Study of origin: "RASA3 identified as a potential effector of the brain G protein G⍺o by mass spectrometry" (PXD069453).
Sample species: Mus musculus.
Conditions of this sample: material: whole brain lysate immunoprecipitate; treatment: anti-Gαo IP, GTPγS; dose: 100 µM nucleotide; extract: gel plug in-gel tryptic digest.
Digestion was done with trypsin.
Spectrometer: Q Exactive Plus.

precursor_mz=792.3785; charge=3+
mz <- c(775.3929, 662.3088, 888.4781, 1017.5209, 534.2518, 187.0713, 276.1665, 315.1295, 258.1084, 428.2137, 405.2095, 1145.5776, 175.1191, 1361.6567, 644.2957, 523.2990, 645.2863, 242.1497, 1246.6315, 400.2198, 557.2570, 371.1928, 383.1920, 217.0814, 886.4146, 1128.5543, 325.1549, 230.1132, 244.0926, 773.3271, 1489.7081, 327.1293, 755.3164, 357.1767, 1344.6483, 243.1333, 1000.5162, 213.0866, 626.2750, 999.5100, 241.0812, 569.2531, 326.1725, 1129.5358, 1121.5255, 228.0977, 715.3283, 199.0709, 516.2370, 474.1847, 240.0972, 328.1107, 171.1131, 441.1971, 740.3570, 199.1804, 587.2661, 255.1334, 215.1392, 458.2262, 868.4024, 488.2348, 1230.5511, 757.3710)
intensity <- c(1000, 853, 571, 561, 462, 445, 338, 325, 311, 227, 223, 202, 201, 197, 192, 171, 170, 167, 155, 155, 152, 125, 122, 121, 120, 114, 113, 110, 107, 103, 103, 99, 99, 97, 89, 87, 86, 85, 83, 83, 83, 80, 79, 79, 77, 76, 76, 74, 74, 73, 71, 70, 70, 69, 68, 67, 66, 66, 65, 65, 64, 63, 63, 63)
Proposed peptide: DAAGLESQ[Deamidated]LQDTQELLQEETR - very strong
Modifications: deamidation on Q8
Molecular formula: C97H159N27O42
Monoisotopic mass: 2374.1136 Da
Cleavages seen: 18 of 20
Taxon: Mus musculus
Observed mass: 2374.114 Da
Matched peaks: 171.11 is internal GL | 175.12 is y_1 | 187.07 is b_2 | 199.07 is internal ES-H2O | 215.14 is internal LE-CO | 217.08 is internal ES | 230.11 is a_3 | 240.10 is b_3-H2O | 242.15 is internal LQ | 243.13 is internal LE | 244.09 is internal QD | 258.11 is b_3 | 276.17 is y_2 | 315.13 is b_4 | 357.18 is internal LQD | 371.19 is internal Q[Deamidated]LQ | 400.22 is a_5 | 405.21 is y_3 | 428.21 is b_5 | 458.23 is internal SQ[Deamidated]LQ | 474.18 is internal DTQE | 516.24 is y_4-H2O | 534.25 is y_4 | 557.26 is b_6 | 626.28 is b_7-H2O | 645.29 is y_5-NH3 | 662.31 is y_5 | 755.32 is b_8-H2O | 773.33 is b_8 | 775.39 is y_6 | 868.40 is b_9-H2O | 886.41 is b_9 | 888.48 is y_7 | 999.51 is y_8-H2O | 1000.52 is y_8-H2O 13C | 1017.52 is y_8 | 1128.55 is y_9-NH3 | 1145.58 is y_9 | 1230.55 is b_12 | 1246.63 is y_10 | 1361.66 is y_11 | 1489.71 is y_12